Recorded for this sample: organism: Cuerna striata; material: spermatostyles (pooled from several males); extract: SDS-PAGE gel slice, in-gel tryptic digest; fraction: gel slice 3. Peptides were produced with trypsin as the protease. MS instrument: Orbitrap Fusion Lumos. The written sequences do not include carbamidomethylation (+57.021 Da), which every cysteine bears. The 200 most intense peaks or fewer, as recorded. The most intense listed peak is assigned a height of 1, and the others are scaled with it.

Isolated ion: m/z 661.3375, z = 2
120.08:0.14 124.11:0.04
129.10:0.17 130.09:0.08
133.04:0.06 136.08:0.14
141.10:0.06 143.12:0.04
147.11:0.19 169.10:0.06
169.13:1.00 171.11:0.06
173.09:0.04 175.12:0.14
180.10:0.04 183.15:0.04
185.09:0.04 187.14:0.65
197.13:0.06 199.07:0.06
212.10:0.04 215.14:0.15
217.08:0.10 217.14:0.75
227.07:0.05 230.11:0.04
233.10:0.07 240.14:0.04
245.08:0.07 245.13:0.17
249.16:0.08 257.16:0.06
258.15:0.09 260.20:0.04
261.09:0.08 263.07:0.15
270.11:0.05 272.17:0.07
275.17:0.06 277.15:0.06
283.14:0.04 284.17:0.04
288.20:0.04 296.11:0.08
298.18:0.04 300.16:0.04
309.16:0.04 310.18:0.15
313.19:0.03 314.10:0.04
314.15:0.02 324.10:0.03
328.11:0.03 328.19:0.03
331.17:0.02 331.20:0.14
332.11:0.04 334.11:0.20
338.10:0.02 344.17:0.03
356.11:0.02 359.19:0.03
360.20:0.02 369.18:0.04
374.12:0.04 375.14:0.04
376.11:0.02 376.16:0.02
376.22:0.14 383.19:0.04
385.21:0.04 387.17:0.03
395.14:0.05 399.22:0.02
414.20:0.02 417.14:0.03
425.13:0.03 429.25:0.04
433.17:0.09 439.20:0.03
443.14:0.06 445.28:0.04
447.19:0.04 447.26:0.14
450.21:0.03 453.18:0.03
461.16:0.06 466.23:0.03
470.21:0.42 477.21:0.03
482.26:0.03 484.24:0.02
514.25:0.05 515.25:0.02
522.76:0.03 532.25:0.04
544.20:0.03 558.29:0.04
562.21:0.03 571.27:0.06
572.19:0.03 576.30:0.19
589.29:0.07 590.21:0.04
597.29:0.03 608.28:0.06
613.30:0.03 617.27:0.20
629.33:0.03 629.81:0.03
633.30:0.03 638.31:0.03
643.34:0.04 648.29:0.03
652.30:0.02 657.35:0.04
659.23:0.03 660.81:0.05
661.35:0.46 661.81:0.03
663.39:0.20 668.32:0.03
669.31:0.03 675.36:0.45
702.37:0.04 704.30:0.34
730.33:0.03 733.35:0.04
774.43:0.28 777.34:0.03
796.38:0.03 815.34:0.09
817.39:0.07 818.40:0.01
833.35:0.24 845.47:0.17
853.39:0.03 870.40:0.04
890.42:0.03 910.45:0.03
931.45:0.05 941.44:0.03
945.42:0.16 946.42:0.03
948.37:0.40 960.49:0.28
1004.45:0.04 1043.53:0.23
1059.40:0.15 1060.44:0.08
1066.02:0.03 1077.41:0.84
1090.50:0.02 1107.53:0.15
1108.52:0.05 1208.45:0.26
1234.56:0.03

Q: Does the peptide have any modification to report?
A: Yes. Modification list: oxidation on M3.

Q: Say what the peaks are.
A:
129.10	y1-H2O
130.09	y1-NH3
147.11	y1
187.14	a2
197.13	b2-H2O
215.14	b2
257.16	y2-H2O
258.15	y2-NH3
275.17	y2
298.18	b3-CH4SO
300.16	internal VEA
334.11	internal M[Oxidation]DA
344.17	b3-H2O
359.19	y3-NH3
376.22	y3
385.21	internal DAVV
399.22	internal AVVE
429.25	y4-H2O
433.17	internal M[Oxidation]DAV
447.26	y4
477.21	b4
484.24	b5-CH4SO
558.29	y5-H2O
576.30	y5
629.33	prec-CH4SO^2
657.35	y6-H2O
675.36	y6
774.43	y7
845.47	y8
960.49	y9
1043.53	y10-CH4SO
1090.50	y10-NH3
1107.53	y10

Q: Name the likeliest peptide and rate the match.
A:
- TLM[Oxidation]DAVVEATQK (99%)
Probably mixed in: LMEDESFCYK (2+, m/z 661.28): b2 245.13, y2 310.18, y3 470.21, y4 617.27, y5 704.30, y6 833.35, y7 948.37, y8 1077.41, y9 1208.45